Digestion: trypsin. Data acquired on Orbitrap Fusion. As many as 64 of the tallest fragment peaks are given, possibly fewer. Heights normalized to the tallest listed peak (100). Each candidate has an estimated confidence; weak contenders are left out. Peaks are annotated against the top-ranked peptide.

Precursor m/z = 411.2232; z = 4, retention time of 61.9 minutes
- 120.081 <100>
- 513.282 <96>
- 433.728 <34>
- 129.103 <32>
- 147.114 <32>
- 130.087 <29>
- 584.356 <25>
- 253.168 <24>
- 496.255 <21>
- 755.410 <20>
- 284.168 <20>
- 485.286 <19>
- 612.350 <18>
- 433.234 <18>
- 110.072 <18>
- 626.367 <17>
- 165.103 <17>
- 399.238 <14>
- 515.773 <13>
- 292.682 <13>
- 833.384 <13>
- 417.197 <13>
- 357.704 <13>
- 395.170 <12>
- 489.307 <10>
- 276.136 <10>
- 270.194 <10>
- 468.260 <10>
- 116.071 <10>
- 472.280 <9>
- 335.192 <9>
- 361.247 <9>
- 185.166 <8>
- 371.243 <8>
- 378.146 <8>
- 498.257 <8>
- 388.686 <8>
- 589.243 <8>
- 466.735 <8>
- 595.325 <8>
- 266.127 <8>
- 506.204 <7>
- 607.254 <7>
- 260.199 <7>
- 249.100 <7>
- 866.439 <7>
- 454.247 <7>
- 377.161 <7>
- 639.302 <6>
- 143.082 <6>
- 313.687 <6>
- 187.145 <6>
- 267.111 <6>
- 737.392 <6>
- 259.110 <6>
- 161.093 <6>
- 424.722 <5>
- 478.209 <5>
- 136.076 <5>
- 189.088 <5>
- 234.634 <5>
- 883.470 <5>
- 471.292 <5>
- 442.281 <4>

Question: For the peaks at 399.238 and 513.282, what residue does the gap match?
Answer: The step is 114.044; asparagine (N) has residue mass 114.043 and matches it.

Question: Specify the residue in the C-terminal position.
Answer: K (lysine).

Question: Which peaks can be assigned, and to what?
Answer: {"147.114": "y1 +K", "260.199": "y2 +L", "361.247": "y3 +T", "489.307": "y4 +Q", "626.367": "y5 +H", "313.687": "y5²⁺", "755.410": "y6 +E", "883.470": "y7 +Q", "515.773": "y8²⁺ +F", "270.194": "b2 +LR", "399.238": "b3 +E", "513.282": "b4 +N", "612.350": "b5 +V", "129.103": "y1-H2O", "130.087": "y1-NH3", "471.292": "y4-H2O", "472.280": "y4-NH3", "866.439": "y7-NH3", "433.234": "y7-H2O²⁺", "433.728": "y7-NH3²⁺", "253.168": "b2-NH3", "496.255": "b4-NH3", "595.325": "b5-NH3", "371.243": "a3", "485.286": "a4", "584.356": "a5", "249.100": "int(EH-H2O)", "266.127": "int(HQ)", "267.111": "int(EH)", "276.136": "int(FQ)", "377.161": "int(QEH-H2O)", "395.170": "int(QEH)", "110.072": "immonium H", "120.081": "immonium F"}

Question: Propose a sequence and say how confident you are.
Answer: LRENVFQEHQTLK
How sure: 0.99

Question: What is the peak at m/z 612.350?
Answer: m/z 612.350: b5, the first 5 residues (LRENV), charge 1+.

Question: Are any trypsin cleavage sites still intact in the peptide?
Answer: After R2; 1 in total.

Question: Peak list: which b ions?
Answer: b2, b3, b4 and b5.

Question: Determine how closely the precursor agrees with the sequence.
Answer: Calculated m/z 411.2231 implies an error of +0.1 ppm.